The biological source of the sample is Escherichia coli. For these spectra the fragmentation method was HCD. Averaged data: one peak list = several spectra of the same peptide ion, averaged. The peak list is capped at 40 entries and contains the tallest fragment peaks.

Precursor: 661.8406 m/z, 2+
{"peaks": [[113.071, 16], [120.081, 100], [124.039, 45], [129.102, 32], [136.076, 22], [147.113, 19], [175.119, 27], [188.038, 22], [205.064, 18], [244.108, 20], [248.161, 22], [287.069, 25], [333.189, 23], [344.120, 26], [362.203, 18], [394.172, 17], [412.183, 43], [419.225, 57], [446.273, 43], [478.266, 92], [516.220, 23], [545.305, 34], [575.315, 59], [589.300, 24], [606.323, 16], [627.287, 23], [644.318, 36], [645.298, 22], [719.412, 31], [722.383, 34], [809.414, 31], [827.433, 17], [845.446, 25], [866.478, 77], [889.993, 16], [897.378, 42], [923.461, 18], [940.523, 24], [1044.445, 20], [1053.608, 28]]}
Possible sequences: {"DGNGLFIQPYAK": 0.99}
Modifications: none | Calculated monoisotopic mass: 1321.6667 Da
Labelled peaks:
F immonium: 120.081
y1-18: 129.102
Y immonium: 136.076
y1: 147.113
b4: 344.120
y4: 478.266
y5-17: 589.300
y5: 606.323
y6: 719.412
y7: 866.478